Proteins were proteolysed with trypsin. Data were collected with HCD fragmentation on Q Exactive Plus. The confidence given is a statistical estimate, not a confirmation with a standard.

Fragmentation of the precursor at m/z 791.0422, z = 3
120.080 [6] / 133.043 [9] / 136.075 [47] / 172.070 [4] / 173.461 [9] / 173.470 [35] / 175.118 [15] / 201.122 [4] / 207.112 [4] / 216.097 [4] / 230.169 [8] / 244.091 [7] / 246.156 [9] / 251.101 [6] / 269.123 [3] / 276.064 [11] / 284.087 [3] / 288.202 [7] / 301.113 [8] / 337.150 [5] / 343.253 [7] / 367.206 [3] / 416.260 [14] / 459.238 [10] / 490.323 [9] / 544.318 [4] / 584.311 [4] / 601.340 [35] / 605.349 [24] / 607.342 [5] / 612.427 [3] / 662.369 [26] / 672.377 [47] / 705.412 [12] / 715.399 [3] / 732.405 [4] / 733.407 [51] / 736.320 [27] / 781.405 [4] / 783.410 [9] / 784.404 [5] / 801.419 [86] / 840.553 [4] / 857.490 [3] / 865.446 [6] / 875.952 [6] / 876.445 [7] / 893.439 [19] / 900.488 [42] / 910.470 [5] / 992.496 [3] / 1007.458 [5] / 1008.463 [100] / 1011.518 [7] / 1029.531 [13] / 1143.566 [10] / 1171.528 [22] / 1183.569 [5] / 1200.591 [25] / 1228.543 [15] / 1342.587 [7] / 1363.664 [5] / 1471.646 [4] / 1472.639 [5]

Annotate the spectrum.
imm. F (120.080), imm. C(cam) (133.043), imm. Y (136.075), int GN (172.070), y1 (175.118), int NE-CO (216.097), intact tag (230.169), int NE (244.091), y2 (246.156), int C(cam)D (276.064), int GNE (301.113), b1 (343.253), y4 (416.260), b2 (490.323), y5 (544.318), y6-NH3 (584.311), y6 (601.340), b3 (605.349), b4 (662.369), y7 (672.377), a5 (705.412), b5-H2O (715.399), b5 (733.407), y8-H2O (783.410), y8 (801.419), a6 (865.446), b6 (893.439), y9 (900.488), b7 (1008.463), y10-H2O (1011.518), y10 (1029.531), y11 (1143.566), b8 (1171.528), y12-NH3 (1183.569), y12 (1200.591), b9 (1228.543), b10 (1342.587), y13 (1363.664), b11 (1471.646), b11+i (1472.639)

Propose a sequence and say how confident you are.
  (tmt)-LFDGAC(cam)DYGNEVEAGQGIAR - 0.99

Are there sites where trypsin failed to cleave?
No site was missed.